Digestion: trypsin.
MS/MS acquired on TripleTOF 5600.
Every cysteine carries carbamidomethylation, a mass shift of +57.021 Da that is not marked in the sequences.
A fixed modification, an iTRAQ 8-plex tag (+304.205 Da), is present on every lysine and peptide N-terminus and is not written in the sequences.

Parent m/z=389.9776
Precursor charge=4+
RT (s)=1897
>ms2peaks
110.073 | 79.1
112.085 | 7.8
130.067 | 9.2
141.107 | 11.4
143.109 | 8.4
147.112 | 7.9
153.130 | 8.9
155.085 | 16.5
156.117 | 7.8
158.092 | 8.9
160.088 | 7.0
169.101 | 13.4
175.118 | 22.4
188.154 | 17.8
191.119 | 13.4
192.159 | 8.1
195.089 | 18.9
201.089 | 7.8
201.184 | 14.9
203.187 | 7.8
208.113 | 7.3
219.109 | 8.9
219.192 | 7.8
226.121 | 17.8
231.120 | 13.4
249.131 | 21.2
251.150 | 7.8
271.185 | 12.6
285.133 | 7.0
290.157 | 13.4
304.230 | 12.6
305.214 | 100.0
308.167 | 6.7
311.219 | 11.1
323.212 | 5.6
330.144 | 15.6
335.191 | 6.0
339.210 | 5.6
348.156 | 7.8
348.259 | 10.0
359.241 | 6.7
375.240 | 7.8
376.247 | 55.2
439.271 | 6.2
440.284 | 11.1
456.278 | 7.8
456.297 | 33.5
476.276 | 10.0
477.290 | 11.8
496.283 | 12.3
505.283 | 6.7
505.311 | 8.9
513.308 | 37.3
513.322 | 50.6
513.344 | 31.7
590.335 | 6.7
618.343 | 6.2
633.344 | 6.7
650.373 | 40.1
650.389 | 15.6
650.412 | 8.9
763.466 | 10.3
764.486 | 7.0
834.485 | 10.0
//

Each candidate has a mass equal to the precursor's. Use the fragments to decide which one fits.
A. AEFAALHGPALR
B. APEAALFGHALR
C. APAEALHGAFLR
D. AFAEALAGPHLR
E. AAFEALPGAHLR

A
Ion types: b and y; matched: 9 for A, 3 for B, 2 for C, 5 for D and 5 for E.

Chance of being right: 0.99
Interpreted peaks: 175.12 (y1) | 359.24 (y3) | 456.30 (y4) | 513.31 (y5) | 650.37 (y6) | 763.47 (y7) | 834.49 (y8) | 376.25 (b1) | 505.28 (b2) | 158.09 (y1-NH3) | 439.27 (y4-NH3) | 496.28 (y5-NH3) | 633.34 (y6-NH3) | 348.26 (a1) | 477.29 (a2) | 308.17 (internal LHG) | 330.14 (internal EFA-H2O) | 348.16 (internal EFA) | 110.07 (Imm-H) | 112.09 (Imm-R-NH3)